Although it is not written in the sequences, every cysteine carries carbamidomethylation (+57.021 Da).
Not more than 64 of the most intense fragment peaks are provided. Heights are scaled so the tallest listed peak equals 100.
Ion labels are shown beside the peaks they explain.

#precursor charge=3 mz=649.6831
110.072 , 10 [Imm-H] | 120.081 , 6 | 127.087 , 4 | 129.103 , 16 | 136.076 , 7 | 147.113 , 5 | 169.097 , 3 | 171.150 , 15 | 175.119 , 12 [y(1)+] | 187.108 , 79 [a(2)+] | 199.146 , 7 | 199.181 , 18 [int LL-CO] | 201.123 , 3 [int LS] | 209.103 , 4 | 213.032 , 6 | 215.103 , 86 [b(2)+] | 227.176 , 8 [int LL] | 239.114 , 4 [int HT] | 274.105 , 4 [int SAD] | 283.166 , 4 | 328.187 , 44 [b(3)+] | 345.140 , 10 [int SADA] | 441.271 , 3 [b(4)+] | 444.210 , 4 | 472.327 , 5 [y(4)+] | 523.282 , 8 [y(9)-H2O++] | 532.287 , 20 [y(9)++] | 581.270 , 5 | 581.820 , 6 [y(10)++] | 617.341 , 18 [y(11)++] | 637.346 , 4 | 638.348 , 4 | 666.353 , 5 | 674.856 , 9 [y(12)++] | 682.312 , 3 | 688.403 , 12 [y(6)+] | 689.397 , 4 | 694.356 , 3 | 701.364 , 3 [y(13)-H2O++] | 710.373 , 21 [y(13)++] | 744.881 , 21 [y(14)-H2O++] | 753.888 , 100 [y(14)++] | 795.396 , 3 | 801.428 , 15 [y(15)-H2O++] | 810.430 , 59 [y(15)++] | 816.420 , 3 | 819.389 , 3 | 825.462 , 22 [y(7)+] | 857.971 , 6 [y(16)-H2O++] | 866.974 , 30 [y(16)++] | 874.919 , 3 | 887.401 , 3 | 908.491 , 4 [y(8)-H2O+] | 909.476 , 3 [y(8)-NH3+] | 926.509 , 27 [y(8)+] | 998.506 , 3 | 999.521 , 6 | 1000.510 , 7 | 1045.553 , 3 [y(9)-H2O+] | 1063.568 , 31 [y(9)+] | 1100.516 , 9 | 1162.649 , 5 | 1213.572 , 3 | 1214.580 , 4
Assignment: DVLLSADAVHTHSEALLR
Certainty: very high
Elemental formula: C84H139N25O28
Calculated monoisotopic mass: 1946.0221 Da
Precursor error: +2.7 ppm
Explained intensity: 81%
Bond coverage: 13 of 17
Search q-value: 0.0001
Protein: Reticulon (rtn4b, Q4G5V0)
Organism: Danio rerio
Measured neutral mass: 1946.027 Da

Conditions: The material is from Danio rerio. Sample conditions: material: gastrointestinal tract. Proteins were digested with trypsin. Instrument: Q Exactive HF; fragmentation: HCD.